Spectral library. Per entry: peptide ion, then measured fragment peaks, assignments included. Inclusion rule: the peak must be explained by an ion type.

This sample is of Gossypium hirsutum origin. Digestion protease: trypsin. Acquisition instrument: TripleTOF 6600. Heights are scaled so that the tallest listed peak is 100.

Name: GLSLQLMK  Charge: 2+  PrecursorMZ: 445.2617
{143.119, 63.57} [a_2]
{147.112, 8.03} [y_1]
{171.114, 32.98} [b_2]
{240.138, 1.57} [b_3-H2O]
{258.149, 2.96} [b_3]
{278.154, 5.37} [y_2]
{329.184, 2.42} [int SLQ]
{353.221, 1.54} [b_4-H2O]
{391.243, 2.44} [y_3]
{436.749, 1.63} [parent-NH3++]
{442.266, 2.85} [int LSLQ]
{519.298, 9.06} [y_4]
{594.361, 1.54} [b_6-H2O]
{612.375, 2.63} [b_6]
{615.363, 1.62} [y_5-NH3]
{632.381, 9.66} [y_5]
{701.392, 3.53} [y_6-H2O]
{719.412, 100.00} [y_6]
{725.400, 1.59} [b_7-H2O]
{743.424, 1.90} [b_7]
Reliability: confident